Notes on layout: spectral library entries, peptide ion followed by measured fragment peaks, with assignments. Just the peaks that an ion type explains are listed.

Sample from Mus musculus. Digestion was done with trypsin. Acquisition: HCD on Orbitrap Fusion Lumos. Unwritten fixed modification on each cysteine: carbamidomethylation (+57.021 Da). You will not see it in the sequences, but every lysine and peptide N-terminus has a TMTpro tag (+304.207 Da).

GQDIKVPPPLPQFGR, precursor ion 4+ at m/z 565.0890
120.08/6% <F immonium>
167.12/3% <internal PP-CO>
175.12/4% <y1+>
183.15/6% <internal PL-CO>
195.11/5% <internal PP>
211.14/4% <internal PL>
226.12/4% <internal PQ>
302.66/7% <y5++>
305.21/26% <intact tag>
308.20/5% <internal PPL>
362.24/4% <b1+>
379.21/3% <y3+>
405.25/8% <internal PPPL>
407.73/3% <y7++>
436.26/4% <internal PLPQ>
456.26/33% <y8++>
490.30/6% <b2+>
504.79/18% <y9++>
575.86/100% <b5++>
587.29/3% <y5-NH3+>
604.32/36% <y5+>
605.32/57% <b3+>
625.39/51% <b6++>
717.41/3% <y6+>
718.41/5% <b4+>
814.46/36% <y7+>
894.48/2% <y8-NH3+>
911.51/24% <y8+>
1008.56/32% <y9+>
Estimated probability: 0.99

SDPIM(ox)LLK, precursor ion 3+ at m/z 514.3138
183.15/4% <internal PI-CO>
211.14/3% <internal PI>
233.13/16% <internal IM(ox)-CO>
261.13/8% <internal IM(ox)>
305.21/10% <intact tag>
358.18/8% <internal PIM(ox)>
374.21/5% <internal IM(ox)L>
392.25/7% <b1+>
451.32/100% <y1+>
489.27/4% <b2-H2O+>
492.98/3% <precursor-CH4SO+++>
507.27/99% <b2+>
564.40/63% <y2+>
604.33/75% <b3+>
677.49/32% <y3+>
689.42/15% <a4+>
699.40/2% <b4-H2O+>
717.41/57% <b4+>
760.53/15% <y4-CH4SO+>
800.45/4% <b5-CH4SO+>
824.53/10% <y4+>
864.44/17% <b5+>
Estimated probability: 0.99

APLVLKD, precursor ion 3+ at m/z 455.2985
305.21/43% <intact tag>
348.26/9% <a1+>
376.25/99% <b1+>
473.30/8% <b2+>
494.82/5% <y6++>
546.39/7% <internal LK>
558.39/22% <a3+>
566.35/42% <y2+>
586.39/100% <b3+>
657.46/8% <a4+>
679.43/18% <y3+>
685.46/39% <b4+>
778.50/2% <y4+>
Estimated probability: 0.98

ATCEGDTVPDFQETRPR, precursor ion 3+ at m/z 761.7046
175.12/21% <y1+>
213.09/28% <internal PD>
265.16/31% <y4++>
272.17/46% <y2+>
305.21/17% <intact tag>
376.25/33% <b1+>
467.25/100% <y7++>
477.30/25% <b2+>
529.32/18% <y4+>
564.78/13% <y9-NH3++>
573.29/52% <y9++>
617.26/12% <internal PDFQE>
637.33/38% <b3+>
673.35/31% <y11++>
673.85/50% <y11++ M+1>
766.37/29% <b4+>
916.46/21% <y7-NH3+>
933.49/48% <y7+>
938.42/70% <b6+>
1021.46/29% <b7-H2O+>
1031.50/16% <y8-NH3+>
1039.47/27% <b7+>
1127.55/14% <y9-H2O+>
1128.55/71% <y9-NH3+>
1138.54/21% <b8+>
1145.57/59% <y9+>
Estimated probability: 0.99

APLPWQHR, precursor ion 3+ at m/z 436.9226
110.07/13% <H immonium>
159.09/4% <W immonium>
175.12/13% <y1+>
295.15/4% <y2-NH3+>
305.21/31% <intact tag>
312.18/5% <y2+>
348.26/11% <a1+>
376.25/100% <b1+>
440.24/8% <y3+>
473.30/3% <b2+>
558.39/6% <a3+>
586.39/11% <b3+>
626.31/12% <y4+>
706.34/4% <y5-NH3+>
723.37/24% <y5+>
Estimated probability: 0.99